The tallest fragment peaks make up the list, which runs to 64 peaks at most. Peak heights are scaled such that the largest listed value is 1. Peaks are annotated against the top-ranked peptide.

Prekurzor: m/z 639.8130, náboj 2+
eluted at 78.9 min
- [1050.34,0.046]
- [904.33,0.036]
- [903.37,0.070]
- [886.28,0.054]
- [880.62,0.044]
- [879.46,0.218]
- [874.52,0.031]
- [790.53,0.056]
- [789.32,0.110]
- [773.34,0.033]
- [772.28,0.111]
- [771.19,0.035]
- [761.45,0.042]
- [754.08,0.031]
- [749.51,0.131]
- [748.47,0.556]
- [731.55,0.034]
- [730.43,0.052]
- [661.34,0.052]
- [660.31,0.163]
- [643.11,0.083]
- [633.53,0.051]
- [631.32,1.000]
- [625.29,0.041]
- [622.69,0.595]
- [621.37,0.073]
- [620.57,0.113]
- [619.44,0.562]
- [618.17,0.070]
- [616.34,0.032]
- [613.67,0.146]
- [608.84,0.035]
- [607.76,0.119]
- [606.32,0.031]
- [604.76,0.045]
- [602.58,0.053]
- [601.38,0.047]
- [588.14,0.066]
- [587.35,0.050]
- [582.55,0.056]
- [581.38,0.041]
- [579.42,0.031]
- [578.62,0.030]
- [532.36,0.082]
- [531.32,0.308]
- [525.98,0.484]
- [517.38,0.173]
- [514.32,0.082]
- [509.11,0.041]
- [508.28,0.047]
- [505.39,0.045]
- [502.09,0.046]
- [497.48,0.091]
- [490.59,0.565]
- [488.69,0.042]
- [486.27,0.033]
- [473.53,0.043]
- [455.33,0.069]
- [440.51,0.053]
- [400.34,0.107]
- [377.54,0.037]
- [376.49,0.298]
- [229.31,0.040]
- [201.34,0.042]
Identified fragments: 376.49 y1 +K[+229.1629]; 619.44 y3 +EN; 748.47 y4 +E; 879.46 y5 +M; 497.48 y6++ +N; 525.98 y7++ +G; 229.31 b2 +DL; 400.34 b4 +GN; 531.32 b5 +M; 660.31 b6 +E; 789.32 b7 +E; 903.37 b8 +N; 601.38 y3-H2O; 730.43 y4-H2O; 514.32 b5-NH3; 772.28 b7-NH3; 377.54 y1 M+1; 532.36 b5 M+1; 620.57 y3 M+1; 661.34 b6 M+1; 749.51 y4 M+1; 773.34 b7-NH3 M+1; 880.62 y5 M+1; 904.33 b8 M+1
Match: DLGNMEENK[+229.1629] 99%
Matched intensity: 48%; Cleavages seen: 7 of 8; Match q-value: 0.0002; Measured neutral mass: 1277.611 Da

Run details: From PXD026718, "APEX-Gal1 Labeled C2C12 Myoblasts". This sample is of Mus musculus origin. Recorded for this sample: strain: C2C12; material: myoblast cells; treatment: APEX-galectin-1 proximity labeling; extract: streptavidin enrichment of biotinylated proteins. Enzyme: trypsin. Instrument and fragmentation method: Orbitrap Fusion, CID. Fragment m/z values are accurate only to about 0.5.